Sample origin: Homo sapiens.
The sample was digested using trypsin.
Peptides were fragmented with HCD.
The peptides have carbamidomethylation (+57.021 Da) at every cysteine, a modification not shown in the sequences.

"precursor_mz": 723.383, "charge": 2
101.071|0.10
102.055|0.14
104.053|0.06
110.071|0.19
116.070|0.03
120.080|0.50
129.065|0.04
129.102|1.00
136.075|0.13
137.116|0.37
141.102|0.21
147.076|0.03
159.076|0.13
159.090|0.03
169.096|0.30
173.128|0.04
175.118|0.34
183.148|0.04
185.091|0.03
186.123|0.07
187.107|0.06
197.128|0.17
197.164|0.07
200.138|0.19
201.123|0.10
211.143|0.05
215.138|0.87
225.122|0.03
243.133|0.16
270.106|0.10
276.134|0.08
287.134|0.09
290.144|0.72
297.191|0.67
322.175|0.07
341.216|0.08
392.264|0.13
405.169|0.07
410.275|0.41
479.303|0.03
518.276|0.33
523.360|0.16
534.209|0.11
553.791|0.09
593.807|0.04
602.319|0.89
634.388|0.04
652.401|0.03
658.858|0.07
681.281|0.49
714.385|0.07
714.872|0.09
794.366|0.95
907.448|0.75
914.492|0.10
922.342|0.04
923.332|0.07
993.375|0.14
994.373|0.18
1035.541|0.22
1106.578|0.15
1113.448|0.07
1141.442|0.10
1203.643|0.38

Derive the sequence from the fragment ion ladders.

The precursor, m/z 723.383 with charge state 2+, has neutral mass 1444.751 Da.

Stepping through the y ions from the C-terminus, beginning from water plus a proton (19.018):
y1 175.118: +156.100 = R
y2 290.144: +115.026 = D
y3 405.169: +115.025 = D
y4 534.209: +129.040 = E
y5 681.281: +147.072 = F
y6 794.366: +113.085 = L/I
y7 907.448: +113.082 = L/I
y8 1035.541: +128.093 = K
y9 1106.578: +71.037 = A
y10 1203.643: +97.065 = P
Step from the last y ion to MH+: 242.12 = a gap (could be E + L/I, or N + Q, in either order)

b series (read from the N-terminus; start 1.007, a proton):
b2 243.133: +242.126 = a gap (could be E + L/I, or K + N, in either order)
b ion 652.401: +409.268 = a gap, left open

Sequence with mass gaps: [242.126]PAKLLFEDDR. Mass does not tell L from I, so L stands for either.

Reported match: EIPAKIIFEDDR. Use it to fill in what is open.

EI weighs 242.127, for the gap of 242.126.
Total: 1444.756 Da calculated, 1444.751 Da from the precursor.

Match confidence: 0.99
Labelled peaks:
102.055 → a(1)
120.080 → Imm-F
141.102 → internal PA-CO
169.096 → internal PA
175.118 → y(1)
183.148 → internal IP-CO
200.138 → internal AK
211.143 → internal IP
215.138 → a(2)
225.122 → b(2)-H2O
243.133 → b(2)
290.144 → y(2)
297.191 → internal PAK
322.175 → b(3)-H2O
405.169 → y(3)
410.275 → internal IPAK
518.276 → y(8)²⁺
523.360 → internal PAKII
534.209 → y(4)
553.791 → y(9)²⁺
593.807 → y(10)-NH3²⁺
602.319 → y(10)²⁺
634.388 → b(6)-H2O
652.401 → b(6)
658.858 → y(11)²⁺
681.281 → y(5)
714.872 → precursor-NH3²⁺
794.366 → y(6)
907.448 → y(7)
1035.541 → y(8)
1106.578 → y(9)
1203.643 → y(10)